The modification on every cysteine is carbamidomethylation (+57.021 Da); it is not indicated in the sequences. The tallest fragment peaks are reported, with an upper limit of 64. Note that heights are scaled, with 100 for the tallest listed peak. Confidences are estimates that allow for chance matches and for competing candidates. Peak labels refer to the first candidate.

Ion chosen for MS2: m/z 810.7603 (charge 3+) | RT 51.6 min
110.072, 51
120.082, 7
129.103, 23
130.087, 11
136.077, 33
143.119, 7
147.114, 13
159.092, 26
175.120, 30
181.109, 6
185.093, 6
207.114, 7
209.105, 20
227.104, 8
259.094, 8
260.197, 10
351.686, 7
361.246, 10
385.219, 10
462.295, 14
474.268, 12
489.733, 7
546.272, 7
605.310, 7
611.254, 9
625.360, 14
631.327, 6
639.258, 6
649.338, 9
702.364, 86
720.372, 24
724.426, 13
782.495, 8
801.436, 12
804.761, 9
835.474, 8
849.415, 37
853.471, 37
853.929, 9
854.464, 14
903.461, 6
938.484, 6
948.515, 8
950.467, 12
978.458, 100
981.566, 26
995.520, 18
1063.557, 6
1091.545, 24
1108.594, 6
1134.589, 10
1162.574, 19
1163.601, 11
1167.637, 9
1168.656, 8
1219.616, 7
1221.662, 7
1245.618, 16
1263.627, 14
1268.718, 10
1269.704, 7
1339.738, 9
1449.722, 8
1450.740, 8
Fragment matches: 147.11 is y1, 260.20 is y2, 361.25 is y3, 462.30 is y4, 625.36 is y5, 724.43 is y6, 853.47 is y7, 981.57 is y8, 1167.64 is y9, 1339.74 is y11, 385.22 is b3, 649.34 is b5, 720.37 is b6, 849.42 is b7, 978.46 is b8, 489.73 is b8²⁺, 1091.55 is b9, 546.27 is b9²⁺, 1162.57 is b10, 1263.63 is b11, 1449.72 is b12, 853.93 is b14²⁺, 903.46 is b15²⁺, 129.10 is y1-H2O, 130.09 is y1-NH3, 120.08 is b2-NH3²⁺, 631.33 is b5-H2O, 702.36 is b6-H2O, 351.69 is b6-H2O²⁺, 1245.62 is b11-H2O, 950.47 is a8, 1134.59 is a10, 804.76 is precursor-H2O³⁺, 259.09 is internal EE, 136.08 is immonium Y, 159.09 is immonium W
Best candidate: RVEYTAEEIATWKEVYTTLK
Chance of being right: 99%
Modified residues: none | Chemical formula: C111H172N26O35 | Precursor mass error: +4.6 ppm | Intensity explained: 68% | Cleavages seen: 16 of 19 | From protein: Tyrosine 3-monooxygenase (TH, P07101) | Protein positions: 252-271 | Taxon: Homo sapiens | Neutral mass: 2429.259 Da

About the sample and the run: Sample from Homo sapiens. Fragmentation = HCD.